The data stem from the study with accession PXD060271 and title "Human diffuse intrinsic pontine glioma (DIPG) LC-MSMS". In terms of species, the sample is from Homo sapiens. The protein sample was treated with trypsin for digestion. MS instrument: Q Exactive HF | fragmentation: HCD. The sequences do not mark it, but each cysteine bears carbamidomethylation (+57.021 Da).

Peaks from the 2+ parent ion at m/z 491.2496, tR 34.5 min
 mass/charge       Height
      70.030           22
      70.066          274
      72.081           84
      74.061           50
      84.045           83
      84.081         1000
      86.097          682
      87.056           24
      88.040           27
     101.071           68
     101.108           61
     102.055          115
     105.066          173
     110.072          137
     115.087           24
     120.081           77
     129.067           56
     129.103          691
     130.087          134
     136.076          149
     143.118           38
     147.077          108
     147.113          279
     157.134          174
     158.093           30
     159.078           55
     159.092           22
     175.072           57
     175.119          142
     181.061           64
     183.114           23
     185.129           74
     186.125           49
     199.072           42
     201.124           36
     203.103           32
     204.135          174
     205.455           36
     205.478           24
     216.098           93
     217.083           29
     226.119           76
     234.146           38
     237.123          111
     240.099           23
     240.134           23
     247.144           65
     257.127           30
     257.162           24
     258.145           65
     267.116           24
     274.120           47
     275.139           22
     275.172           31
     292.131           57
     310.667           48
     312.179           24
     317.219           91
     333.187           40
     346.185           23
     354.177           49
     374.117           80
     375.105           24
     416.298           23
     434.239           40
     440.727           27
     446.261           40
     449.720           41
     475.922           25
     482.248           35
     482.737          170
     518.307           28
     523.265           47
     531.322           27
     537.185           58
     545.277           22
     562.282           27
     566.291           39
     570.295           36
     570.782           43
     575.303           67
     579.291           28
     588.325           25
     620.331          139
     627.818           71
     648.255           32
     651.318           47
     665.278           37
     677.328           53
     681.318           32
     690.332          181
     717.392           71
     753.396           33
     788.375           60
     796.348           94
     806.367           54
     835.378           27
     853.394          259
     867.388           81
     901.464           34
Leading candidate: KYDEELGK [0.99]
Modifications: none
Formula: C43H68N10O16
Calculated monoisotopic mass: 980.4815 Da
Precursor error: +3.2 ppm
Share of listed intensity explained: 52%
Backbone bonds with an ion: 7 of 7
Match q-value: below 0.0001
Source protein: SPATS2-like protein (SPATS2L, Q9NUQ6)
Position in protein: 326-333
Organism: Homo sapiens
Observed mass: 980.485 Da
Annotated peaks:
imm E-H2O	84.045
imm K-NH3	84.081
imm L/I	86.097
imm D	88.040
a(1)	101.108
imm E	102.055
y(1)-H2O	129.103
y(1)-NH3	130.087
imm Y	136.076
y(1)	147.113
y(2)-H2O	186.125
y(2)	204.135
b(2)-NH3	275.139
y(3)	317.219
int DEE	374.117
y(4)	446.261
prec-H2O++	482.248
prec-NH3++	482.737
int YDEE	537.185
y(5)	575.303
b(5)-NH3	648.255
b(5)	665.278
y(6)	690.332
b(7)	835.378
y(7)	853.394